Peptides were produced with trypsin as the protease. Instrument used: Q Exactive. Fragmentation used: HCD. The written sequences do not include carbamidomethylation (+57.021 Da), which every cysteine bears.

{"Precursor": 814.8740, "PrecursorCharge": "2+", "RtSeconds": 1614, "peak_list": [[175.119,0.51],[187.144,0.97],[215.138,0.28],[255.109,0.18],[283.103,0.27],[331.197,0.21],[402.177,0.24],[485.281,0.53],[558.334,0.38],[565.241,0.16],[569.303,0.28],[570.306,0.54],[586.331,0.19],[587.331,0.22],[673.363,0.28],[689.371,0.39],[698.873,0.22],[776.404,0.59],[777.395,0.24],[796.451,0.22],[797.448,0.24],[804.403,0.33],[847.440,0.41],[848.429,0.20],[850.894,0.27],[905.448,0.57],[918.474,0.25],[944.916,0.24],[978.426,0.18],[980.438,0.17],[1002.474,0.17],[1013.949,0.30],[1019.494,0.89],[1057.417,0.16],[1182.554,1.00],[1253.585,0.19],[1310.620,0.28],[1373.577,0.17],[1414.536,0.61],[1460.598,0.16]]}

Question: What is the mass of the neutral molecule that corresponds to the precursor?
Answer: Applying (m/z − 1.00728) × 2 yields 1627.733 Da.

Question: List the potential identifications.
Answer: FGNGAYNTMDNGVLR
Probability: 90%
Lower-ranked matches: none found

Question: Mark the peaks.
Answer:
m/z 175.119: y1
m/z 558.334: y5
m/z 673.363: y6
m/z 804.403: y7
m/z 905.448: y8
m/z 1002.474: y9-NH3
m/z 1019.494: y9
m/z 1182.554: y10
m/z 1253.585: y11
m/z 1310.620: y12

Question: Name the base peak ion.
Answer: The peak at m/z 1182.554 is the ion y10, which here means the last 10 residues (YNTMDNGVLR), charge 1+.

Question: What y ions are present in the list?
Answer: y1, y5, y6, y7, y8, y9, y10, y11 and y12.

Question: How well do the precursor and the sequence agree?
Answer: Expected m/z 814.8779; deviation -4.8 ppm.

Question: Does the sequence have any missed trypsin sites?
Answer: None.